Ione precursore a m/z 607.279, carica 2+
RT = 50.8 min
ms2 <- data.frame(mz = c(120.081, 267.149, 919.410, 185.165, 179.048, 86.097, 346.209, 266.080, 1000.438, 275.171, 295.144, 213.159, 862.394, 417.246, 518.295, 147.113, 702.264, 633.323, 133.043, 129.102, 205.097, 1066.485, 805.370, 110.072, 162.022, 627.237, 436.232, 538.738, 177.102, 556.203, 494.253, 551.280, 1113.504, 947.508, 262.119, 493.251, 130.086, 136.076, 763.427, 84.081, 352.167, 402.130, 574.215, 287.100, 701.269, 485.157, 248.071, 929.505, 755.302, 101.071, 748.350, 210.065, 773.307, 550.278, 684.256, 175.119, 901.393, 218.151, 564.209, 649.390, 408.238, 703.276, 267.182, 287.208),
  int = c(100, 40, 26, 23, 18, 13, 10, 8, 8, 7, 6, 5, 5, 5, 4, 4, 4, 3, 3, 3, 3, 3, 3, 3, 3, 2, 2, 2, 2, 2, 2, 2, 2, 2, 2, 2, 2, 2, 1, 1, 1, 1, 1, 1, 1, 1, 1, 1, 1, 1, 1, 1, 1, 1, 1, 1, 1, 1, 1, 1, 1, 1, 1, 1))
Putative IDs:
* FFGGGDDTAAGAK - 0.99
Chemical formula: C53H76N14O19 | Matched intensity: 64% | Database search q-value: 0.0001 | Precursor neutral mass: 1212.543 Da
Peaks accounted for:
mz,ion
84.081,imm(K-NH3)
120.081,imm(F)
129.102,y1-H2O
130.086,y1-NH3
147.113,y1
177.102,internal FG-CO
205.097,internal FG
218.151,y2
262.119,internal FGG
267.149,a2
275.171,y3
287.100,internal GGGD
295.144,b2
346.209,y4
352.167,b3
417.246,y5
518.295,y6
633.323,y7
748.350,y8
805.370,y9
862.394,y10
919.410,y11
1066.485,y12

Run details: Species listed for the study: Caenorhabditis elegans and Homo sapiens. Peptides were produced with trypsin as the protease. How were the spectra acquired? On Q Exactive HF, using HCD.